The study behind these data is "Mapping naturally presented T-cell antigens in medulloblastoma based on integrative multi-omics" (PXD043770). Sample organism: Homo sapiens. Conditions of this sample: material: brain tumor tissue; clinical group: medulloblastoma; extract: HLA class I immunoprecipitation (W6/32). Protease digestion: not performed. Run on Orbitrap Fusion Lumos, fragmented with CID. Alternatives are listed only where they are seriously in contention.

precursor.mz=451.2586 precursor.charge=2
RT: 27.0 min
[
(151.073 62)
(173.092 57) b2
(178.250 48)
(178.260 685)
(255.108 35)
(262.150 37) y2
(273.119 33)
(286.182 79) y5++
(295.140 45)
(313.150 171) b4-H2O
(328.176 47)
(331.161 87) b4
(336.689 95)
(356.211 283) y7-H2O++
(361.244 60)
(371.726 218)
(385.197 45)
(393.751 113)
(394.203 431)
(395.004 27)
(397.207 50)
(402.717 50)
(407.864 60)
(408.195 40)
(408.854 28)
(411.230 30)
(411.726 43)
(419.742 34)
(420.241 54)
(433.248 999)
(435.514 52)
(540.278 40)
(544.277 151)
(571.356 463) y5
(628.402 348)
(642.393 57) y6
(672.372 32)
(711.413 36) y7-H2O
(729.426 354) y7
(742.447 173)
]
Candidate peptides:
  ATSAPLVSR | 99%
Monoisotopic mass: 900.5029 Da; Intensity explained: 28%
Further peaks fit a co-eluting peptide: GTNPGIITK, charge 2, m/z 450.76; its peaks: 273.119 -> b3 | 361.244 -> y3 | 540.278 -> b6 | 628.402 -> y6 | 742.447 -> y7